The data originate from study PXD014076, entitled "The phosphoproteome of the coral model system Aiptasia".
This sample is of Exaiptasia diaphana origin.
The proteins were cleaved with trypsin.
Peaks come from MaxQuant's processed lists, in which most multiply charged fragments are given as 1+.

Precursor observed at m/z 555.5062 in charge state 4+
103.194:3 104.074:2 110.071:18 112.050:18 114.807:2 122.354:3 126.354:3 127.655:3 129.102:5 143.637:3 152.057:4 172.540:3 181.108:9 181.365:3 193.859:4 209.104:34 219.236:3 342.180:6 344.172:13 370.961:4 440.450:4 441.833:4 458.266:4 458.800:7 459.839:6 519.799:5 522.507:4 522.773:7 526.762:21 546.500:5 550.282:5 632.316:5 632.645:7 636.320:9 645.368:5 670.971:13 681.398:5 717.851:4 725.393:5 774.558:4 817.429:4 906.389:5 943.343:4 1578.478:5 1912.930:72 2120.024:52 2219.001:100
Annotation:
  645.368 y5
  522.773 y9^2
  670.971 y17^3
  209.104 b2
  550.282 b5
  344.172 b6^2
  636.320 y12-H3PO4^2
  717.851 y13-H3PO4^2
  1912.930 y17-H3PO4
  181.108 a2
  2219.001 precursor
  342.180 int. PPF
  110.071 Imm-H
Interpretation: HAPPFHYSS(+79.97)APNSTDKLNR (prob. 55%) / HAPPFHYS(+79.97)SAPNSTDKLNR (prob. 30%)